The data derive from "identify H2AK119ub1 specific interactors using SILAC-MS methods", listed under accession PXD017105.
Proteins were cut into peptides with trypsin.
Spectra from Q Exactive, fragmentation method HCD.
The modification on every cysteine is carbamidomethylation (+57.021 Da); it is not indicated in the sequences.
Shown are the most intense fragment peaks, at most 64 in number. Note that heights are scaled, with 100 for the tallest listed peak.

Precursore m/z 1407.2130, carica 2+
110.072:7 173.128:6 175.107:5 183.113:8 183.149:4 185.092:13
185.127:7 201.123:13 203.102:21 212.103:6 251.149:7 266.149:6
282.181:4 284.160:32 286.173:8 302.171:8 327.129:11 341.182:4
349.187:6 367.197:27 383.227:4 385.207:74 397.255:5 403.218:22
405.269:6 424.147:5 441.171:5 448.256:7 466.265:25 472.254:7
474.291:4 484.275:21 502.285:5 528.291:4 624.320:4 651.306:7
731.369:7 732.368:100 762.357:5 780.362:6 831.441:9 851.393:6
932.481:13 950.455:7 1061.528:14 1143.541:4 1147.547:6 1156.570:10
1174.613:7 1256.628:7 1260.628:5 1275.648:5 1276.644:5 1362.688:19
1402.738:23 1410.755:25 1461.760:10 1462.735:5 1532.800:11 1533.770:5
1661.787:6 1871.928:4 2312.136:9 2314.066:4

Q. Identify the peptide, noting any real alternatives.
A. TTVTVPNDGGPIEAVSTIETVPYWTR(+10), probability 99%

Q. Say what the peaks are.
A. internal-TV-CO at 173.128 | a2 at 175.107 | internal-TV-H2O at 183.113 | b2-H2O at 185.092 | y1 at 185.127 | internal-TV at 201.123 | b2 at 203.102 | internal-PN at 212.103 | b3-H2O at 284.160 | y2 at 286.173 | b3 at 302.171 | internal-PND at 327.129 | b4-H2O at 385.207 | b4 at 403.218 | internal-PNDGG at 441.171 | y3 at 472.254 | a5 at 474.291 | b5-H2O at 484.275 | b5 at 502.285 | y5 at 732.368 | y6 at 831.441 | y7 at 932.481 | y8 at 1061.528 | y21^2 at 1156.570 | y9 at 1174.613 | y23^2 at 1256.628 | y10 at 1275.648 | y10+i at 1276.644 | y11 at 1362.688 | y12 at 1461.760 | y13 at 1532.800 | y21 at 2312.136

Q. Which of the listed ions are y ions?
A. y1, y2, y3, y5, y6, y7, y8, y9, y10, y11, y12, y13, y21 and y23.